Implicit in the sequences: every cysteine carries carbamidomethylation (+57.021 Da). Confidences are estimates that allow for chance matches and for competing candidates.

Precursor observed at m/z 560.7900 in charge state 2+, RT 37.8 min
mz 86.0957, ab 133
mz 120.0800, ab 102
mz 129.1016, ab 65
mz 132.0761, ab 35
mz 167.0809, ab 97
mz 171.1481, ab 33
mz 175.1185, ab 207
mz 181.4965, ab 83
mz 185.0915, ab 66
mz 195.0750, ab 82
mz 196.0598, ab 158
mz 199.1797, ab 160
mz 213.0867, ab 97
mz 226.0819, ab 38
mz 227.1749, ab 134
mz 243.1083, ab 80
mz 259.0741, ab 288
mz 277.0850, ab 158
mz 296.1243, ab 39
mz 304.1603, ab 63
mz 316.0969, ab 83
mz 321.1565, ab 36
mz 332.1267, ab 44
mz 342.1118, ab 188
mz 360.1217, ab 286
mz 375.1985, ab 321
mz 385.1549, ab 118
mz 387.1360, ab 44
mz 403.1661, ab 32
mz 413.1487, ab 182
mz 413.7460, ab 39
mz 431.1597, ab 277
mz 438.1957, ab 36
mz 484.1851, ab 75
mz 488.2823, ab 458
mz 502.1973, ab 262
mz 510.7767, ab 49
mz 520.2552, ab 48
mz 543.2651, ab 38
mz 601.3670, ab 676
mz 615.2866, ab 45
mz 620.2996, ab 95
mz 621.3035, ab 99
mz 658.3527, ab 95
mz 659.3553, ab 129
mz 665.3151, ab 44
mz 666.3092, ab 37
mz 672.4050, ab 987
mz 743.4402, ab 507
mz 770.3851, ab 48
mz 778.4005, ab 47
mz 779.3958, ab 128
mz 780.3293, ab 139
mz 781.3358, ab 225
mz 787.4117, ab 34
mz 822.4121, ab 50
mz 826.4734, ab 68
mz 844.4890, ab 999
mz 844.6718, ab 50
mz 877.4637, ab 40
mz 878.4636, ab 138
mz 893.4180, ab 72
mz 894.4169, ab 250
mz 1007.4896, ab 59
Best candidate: EM[+15.9949]TAALLAER 99%
Mods: oxidation on M2
Formula: C46H81N13O17S
Theoretical neutral mass: 1119.5594 Da
Error: +5.4 ppm
Explained intensity: 62%
Organism: Toxoplasma gondii
Neutral mass: 1119.565 Da
Peak identities: 86.0957 -> imm(L/I), 175.1185 -> y1, 199.1797 -> int(LL-CO), 213.0867 -> b2-CH4SO, 227.1749 -> int(LL), 259.0741 -> b2-H2O, 277.0850 -> b2, 304.1603 -> y2, 360.1217 -> b3-H2O, 375.1985 -> y3, 413.7460 -> y8-H2O++, 431.1597 -> b4-H2O, 488.2823 -> y4, 502.1973 -> b5-H2O, 601.3670 -> y5, 672.4050 -> y6, 743.4402 -> y7, 826.4734 -> y8-H2O, 844.4890 -> y8

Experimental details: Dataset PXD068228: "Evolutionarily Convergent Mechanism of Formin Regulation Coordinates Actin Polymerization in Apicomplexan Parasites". Source species: Toxoplasma gondii ME49. Sample conditions: strain: ME49; extract: in-gel tryptic digest. Protease used: trypsin. Instrument: Orbitrap Eclipse.